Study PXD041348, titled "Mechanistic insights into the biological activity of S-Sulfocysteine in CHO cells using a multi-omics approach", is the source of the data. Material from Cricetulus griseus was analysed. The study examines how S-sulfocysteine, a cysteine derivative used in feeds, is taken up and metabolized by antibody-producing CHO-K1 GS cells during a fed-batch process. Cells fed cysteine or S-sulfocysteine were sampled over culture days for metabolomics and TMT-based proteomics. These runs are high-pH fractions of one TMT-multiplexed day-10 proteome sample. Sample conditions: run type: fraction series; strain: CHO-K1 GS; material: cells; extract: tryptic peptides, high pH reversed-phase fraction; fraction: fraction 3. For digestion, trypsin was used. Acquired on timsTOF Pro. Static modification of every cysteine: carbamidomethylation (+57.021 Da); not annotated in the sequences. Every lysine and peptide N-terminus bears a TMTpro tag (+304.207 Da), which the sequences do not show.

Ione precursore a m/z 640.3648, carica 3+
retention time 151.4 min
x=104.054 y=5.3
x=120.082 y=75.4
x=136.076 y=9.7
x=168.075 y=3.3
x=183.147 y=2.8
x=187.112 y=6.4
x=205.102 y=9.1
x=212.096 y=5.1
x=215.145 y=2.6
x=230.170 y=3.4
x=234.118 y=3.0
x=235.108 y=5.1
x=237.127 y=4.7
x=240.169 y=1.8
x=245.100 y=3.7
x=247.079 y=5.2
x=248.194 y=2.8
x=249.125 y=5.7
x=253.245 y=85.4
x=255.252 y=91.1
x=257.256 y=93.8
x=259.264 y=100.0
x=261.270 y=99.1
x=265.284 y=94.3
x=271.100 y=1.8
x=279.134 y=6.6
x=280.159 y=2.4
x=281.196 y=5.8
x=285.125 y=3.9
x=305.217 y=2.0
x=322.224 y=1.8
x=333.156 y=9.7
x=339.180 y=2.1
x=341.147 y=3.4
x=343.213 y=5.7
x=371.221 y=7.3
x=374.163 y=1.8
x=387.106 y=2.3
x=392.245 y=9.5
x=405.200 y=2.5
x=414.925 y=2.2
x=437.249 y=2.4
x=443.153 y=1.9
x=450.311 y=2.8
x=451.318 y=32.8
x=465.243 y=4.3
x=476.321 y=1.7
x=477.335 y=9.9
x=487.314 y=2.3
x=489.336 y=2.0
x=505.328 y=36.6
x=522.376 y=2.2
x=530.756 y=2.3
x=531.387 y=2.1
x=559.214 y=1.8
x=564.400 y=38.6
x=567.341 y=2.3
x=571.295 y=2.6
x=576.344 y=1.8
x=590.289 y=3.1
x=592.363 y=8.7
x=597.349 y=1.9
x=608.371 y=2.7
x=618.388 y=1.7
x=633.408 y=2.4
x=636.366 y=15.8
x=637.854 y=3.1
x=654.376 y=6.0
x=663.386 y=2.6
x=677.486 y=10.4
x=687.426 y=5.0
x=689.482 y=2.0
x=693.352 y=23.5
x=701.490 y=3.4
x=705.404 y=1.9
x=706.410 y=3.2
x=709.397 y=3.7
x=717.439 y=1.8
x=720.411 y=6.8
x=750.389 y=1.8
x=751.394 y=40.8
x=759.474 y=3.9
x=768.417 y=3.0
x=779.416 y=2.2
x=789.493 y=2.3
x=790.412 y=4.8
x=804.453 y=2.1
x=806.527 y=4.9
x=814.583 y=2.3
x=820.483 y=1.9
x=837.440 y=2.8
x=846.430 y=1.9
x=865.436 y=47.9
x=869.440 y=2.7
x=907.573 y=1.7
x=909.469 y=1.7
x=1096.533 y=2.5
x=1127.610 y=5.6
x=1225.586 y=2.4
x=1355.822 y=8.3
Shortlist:
1. SIMDNFTEIIK [secure]
PTMs: only the fixed ones | Elemental formula: C74[13C]14H145N15[15N]4O25S | Precursor mass error: -0.3 ppm | Bonds covered: 10 of 10 | Measured neutral mass: 1918.073 Da | Order not shown by the fragments: none
Assigned peaks: 451.318 (y1), 564.400 (y2), 677.486 (y3), 806.527 (y4), 907.573 (y5), 392.245 (b1), 505.328 (b2), 636.366 (b3), 751.394 (b4), 865.436 (b5), 789.493 (y4-NH3), 487.314 (b2-H2O), 1096.533 (b7-NH3), 477.335 (a2), 608.371 (a3), 837.440 (a5), 104.054 (immonium M), 120.082 (immonium F)